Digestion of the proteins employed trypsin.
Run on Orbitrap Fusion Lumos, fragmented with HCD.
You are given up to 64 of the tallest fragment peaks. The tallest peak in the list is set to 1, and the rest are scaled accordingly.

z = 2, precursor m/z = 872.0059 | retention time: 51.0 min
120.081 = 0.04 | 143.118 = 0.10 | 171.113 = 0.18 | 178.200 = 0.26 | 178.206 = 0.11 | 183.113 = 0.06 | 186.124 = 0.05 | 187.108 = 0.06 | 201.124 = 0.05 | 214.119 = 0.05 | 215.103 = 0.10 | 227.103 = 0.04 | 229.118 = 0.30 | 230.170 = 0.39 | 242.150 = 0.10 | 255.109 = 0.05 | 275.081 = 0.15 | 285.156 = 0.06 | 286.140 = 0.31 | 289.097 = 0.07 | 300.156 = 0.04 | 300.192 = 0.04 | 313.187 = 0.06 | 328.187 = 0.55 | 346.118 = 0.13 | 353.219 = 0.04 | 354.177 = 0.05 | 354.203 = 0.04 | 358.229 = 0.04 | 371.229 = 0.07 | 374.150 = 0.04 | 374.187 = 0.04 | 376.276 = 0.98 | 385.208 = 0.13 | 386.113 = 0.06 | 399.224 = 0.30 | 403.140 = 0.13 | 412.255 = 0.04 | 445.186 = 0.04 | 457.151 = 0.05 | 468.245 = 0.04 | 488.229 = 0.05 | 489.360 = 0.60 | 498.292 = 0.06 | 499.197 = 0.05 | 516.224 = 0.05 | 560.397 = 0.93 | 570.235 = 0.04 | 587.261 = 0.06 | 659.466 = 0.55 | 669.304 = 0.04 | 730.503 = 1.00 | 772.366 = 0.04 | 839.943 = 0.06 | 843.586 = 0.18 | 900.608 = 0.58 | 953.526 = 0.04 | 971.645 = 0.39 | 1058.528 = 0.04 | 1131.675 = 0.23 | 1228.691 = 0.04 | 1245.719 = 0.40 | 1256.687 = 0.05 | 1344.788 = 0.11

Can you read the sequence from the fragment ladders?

A neutral mass of 1741.997 Da follows from the precursor at m/z 872.0059 with charge 2+.

y series (read from the C-terminus; start 19.018, water plus a proton):
y1 376.276: +357.258 = K(+229.16)
y2 489.360: +113.084 = L/I
y3 560.397: +71.037 = A
y4 659.466: +99.069 = V
y5 730.503: +71.037 = A
y6 843.586: +113.083 = L/I
y7 900.608: +57.022 = G
y8 971.645: +71.037 = A
y9 1131.675: +160.030 = C(+57.02)
y10 1245.719: +114.044 = N
y11 1344.788: +99.069 = V
Spacing between the final y ion and MH+: 398.22 = a gap that this step does not resolve

b-ion series, N-terminus onward, starting at 1.007 (a proton):
b2 229.118: +228.111 = a gap (could be D + L/I, or E + V, or M + P, in either order)
b3 328.187: +99.069 = V
b4 399.224: +71.037 = A
b5 498.292: +99.068 = V
b7 772.366: +274.074 = a gap (could be C(+57.02) + N, in either order)

The steps fix {228.111}VAVNC(+57.02)AGLAVALK(+229.16), where a mass stands for residues that they leave open. Leu and Ile weigh the same, so both are written L.

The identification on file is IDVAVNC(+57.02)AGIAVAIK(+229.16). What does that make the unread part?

ID accounts for the 228.111 gap (calc. 228.111).
The whole peptide comes to 1741.996 Da, against 1741.997 measured.

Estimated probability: 99%
Labelled peaks: 376.276 -> y(1), 489.360 -> y(2), 560.397 -> y(3), 659.466 -> y(4), 730.503 -> y(5), 843.586 -> y(6), 900.608 -> y(7), 971.645 -> y(8), 1131.675 -> y(9), 1245.719 -> y(10), 1344.788 -> y(11), 229.118 -> b(2), 328.187 -> b(3), 399.224 -> b(4), 498.292 -> b(5), 772.366 -> b(7), 1228.691 -> y(10)-17, 201.124 -> a(2), 300.192 -> a(3), 371.229 -> a(4), 143.118 -> internal VA-28, 171.113 -> internal VA, 186.124 -> internal VN-28, 187.108 -> internal DV-28, 214.119 -> internal VN, 215.103 -> internal DV, 242.150 -> internal AGI, 275.081 -> internal NC(+57.02), 285.156 -> internal AVN, 286.140 -> internal DVA, 289.097 -> internal C(+57.02)AG, 313.187 -> internal AGIA, 346.118 -> internal NC(+57.02)A, 374.150 -> internal VNC(+57.02), 385.208 -> internal DVAV, 403.140 -> internal NC(+57.02)AG, 445.186 -> internal AVNC(+57.02), 230.170 -> intact tag